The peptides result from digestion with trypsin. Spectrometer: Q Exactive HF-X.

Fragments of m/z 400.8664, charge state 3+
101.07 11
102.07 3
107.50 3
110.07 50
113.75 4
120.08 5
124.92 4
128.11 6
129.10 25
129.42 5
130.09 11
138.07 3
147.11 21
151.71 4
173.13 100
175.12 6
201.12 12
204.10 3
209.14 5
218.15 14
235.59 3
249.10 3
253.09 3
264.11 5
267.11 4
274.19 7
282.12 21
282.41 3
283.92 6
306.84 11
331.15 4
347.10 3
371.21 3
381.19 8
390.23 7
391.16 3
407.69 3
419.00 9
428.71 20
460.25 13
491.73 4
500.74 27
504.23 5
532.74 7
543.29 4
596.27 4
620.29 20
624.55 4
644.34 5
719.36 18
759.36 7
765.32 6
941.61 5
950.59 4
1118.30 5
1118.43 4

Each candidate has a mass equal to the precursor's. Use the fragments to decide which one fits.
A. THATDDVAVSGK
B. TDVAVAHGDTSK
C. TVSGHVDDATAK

Candidate C. Matched b and y ions stand at 2 for A, 1 for B and 8 for C.

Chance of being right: 99%
Labelled peaks: 110.07 imm. H; 129.10 y1-H2O+; 130.09 y1-NH3+; 147.11 y1+; 173.13 a2+; 201.12 b2+; 218.15 y2+; 264.11 internal-SGH-H2O; 282.12 internal-SGH; 381.19 internal-VSGH; 390.23 y4+; 428.71 y8++; 491.73 y10-H2O++; 500.74 y10++; 620.29 y6+; 719.36 y7+